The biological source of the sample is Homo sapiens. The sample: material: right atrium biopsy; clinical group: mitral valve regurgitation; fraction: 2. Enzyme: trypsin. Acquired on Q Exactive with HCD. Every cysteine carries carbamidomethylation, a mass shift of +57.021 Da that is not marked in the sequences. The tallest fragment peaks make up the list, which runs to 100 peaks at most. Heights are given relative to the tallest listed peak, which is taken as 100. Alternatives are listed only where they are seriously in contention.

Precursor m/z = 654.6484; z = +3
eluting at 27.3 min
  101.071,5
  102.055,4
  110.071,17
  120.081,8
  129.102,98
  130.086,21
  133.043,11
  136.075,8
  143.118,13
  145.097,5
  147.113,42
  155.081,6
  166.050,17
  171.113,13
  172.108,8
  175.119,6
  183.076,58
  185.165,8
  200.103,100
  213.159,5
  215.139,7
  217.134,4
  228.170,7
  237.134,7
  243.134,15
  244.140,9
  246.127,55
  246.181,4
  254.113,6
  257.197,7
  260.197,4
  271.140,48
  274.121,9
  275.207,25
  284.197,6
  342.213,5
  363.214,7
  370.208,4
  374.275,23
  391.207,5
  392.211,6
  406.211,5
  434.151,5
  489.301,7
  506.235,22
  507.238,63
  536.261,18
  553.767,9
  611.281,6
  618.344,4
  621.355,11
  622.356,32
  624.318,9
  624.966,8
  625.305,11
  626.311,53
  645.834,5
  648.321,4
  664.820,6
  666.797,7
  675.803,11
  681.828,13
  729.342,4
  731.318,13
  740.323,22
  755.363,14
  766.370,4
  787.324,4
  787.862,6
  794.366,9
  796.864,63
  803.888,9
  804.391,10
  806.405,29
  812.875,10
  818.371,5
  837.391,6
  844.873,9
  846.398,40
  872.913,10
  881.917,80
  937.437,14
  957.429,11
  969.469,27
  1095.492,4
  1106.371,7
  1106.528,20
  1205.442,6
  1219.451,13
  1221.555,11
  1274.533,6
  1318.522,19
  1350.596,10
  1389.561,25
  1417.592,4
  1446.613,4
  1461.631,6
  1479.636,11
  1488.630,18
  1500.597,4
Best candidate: AQAVLEEDHYGMEDVKK 99%
Modified residues: none
Elemental formula: C84H132N22O30S
Intensity explained: 60%
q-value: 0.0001
Taxon: Homo sapiens
Order not shown by the fragments: A1-Q2, G11-M12
Peaks accounted for:
ion	m/z
immonium Q	101.071
immonium E	102.055
immonium H	110.071
y1-18	129.102
y1-17	130.086
immonium Y	136.075
internal AV-28	143.118
y1	147.113
internal AV	171.113
a2	172.108
b2-17	183.076
internal VL-28	185.165
b2	200.103
internal VL	213.159
internal LE-28	215.139
internal VK	228.170
internal LE	243.134
b3-17	254.113
y2-18	257.197
b3	271.140
y2	275.207
internal AVL	284.197
a4	342.213
b4	370.208
y3	374.275
y4	489.301
y9(2+)	553.767
y10(2+)	611.281
y5	618.344
y11-18(2+)	666.797
y11(2+)	675.803
y12-18(2+)	731.318
y12(2+)	740.323
y13-18(2+)	787.862
y13(2+)	796.864
y7	806.405
y14-18(2+)	837.391
y14(2+)	846.398
y15-18(2+)	872.913
y15(2+)	881.917
y16-17(2+)	937.437
y8	969.469
y9	1106.528
y10	1221.555
y11	1350.596
y12-18	1461.631
y12	1479.636